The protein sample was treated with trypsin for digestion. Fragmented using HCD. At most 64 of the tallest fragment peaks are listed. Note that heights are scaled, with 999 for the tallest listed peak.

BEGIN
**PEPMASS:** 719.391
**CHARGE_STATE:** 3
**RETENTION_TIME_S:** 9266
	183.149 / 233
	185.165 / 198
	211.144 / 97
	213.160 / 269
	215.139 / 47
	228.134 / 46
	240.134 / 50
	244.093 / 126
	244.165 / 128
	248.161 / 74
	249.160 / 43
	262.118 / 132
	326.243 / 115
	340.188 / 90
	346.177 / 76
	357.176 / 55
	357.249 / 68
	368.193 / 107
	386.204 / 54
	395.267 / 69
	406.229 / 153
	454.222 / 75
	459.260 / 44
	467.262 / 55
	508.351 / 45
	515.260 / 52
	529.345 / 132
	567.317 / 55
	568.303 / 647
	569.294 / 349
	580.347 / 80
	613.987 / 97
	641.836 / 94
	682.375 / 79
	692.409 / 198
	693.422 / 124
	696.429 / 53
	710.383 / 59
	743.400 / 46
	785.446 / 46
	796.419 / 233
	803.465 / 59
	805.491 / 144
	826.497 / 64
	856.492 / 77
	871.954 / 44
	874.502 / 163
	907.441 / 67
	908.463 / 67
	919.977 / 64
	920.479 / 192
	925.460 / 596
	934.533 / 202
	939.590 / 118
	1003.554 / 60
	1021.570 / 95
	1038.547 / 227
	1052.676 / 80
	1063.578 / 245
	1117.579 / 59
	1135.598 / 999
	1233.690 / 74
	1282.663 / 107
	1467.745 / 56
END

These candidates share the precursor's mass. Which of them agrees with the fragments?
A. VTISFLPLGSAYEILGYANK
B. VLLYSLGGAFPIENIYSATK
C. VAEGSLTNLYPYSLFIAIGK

VLLYSLGGAFPIENIYSATK, listed as B. The b and y ions that match come to 0 for A, 17 for B and 1 for C.

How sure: 99%
What each peak is:
| m/z | ion |
|---|---|
| 183.149 | int(PI-CO) |
| 185.165 | a2 |
| 211.144 | int(PI) |
| 213.160 | b2 |
| 228.134 | int(NI) |
| 244.093 | int(EN) |
| 248.161 | y2 |
| 326.243 | b3 |
| 340.188 | int(PIE) |
| 357.176 | int(IEN) |
| 406.229 | y4 |
| 567.317 | int(PIENI) |
| 568.303 | y10 2+ |
| 569.294 | y5 |
| 641.836 | y11 2+ |
| 682.375 | y6 |
| 796.419 | y7 |
| 803.465 | b8 |
| 856.492 | b9-H2O |
| 874.502 | b9 |
| 925.460 | y8 |
| 1003.554 | b10-H2O |
| 1021.570 | b10 |
| 1038.547 | y9 |
| 1117.579 | y10-H2O |
| 1135.598 | y10 |
| 1282.663 | y11 |
| 1467.745 | y14 |